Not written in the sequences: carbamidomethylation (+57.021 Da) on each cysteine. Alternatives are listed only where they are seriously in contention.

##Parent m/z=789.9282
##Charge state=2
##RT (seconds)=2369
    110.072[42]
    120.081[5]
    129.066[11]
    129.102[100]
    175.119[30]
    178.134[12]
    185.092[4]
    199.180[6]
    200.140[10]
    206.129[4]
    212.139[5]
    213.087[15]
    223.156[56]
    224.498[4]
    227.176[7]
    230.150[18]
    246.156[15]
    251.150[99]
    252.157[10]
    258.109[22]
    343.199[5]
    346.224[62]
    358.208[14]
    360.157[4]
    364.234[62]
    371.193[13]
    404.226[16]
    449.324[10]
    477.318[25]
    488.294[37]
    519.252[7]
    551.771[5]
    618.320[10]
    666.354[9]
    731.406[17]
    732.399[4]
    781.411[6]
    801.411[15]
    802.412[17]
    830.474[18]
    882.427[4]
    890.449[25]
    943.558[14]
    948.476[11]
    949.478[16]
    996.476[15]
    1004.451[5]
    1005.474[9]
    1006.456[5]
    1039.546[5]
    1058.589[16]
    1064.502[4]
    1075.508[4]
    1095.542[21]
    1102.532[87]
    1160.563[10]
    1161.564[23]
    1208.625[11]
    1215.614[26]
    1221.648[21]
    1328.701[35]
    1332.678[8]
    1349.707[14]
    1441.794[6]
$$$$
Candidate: TKQYDIVIVDTAGR
Reliability: very high
Modifications: none
Elemental formula: C69H115N19O23
Monoisotopic mass: 1577.8413 Da
Error: +0.3 ppm
Matched intensity: 18%
Bond coverage: 10 of 13
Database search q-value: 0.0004
Residues the ladder does not order: T1-K2, T11-G13
Ion assignments:
y(1) 175.119
y(4) 404.226
y(5) 519.252
y(6) 618.320
y(7) 731.406
y(8) 830.474
y(9) 943.558
y(10) 1058.589
y(11) 1221.648
y(12) 1349.707
b(2) 230.150
b(3) 358.208
y(12)-NH3 1332.678
y(12)-H2O++ 666.354
b(2)-H2O 212.139
precursor-NH3++ 781.411
Looks chimeric with: HLIIPDVGMDGQKR (2+, m/z 789.92): b(2) 251.150, b(3) 364.234, b(4) 477.318, y(4) 488.294, y(8) 890.449, y(9) 1005.474, y(10) 1102.532, y(11) 1215.614, y(12) 1328.701, y(13) 1441.794

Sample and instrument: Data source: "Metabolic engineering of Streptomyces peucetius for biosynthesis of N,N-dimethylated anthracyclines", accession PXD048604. The sample under study is from Streptomyces peucetius subsp. caesius. The protein sample was treated with trypsin for digestion. Fragmentation: HCD; instrument: Q Exactive HF.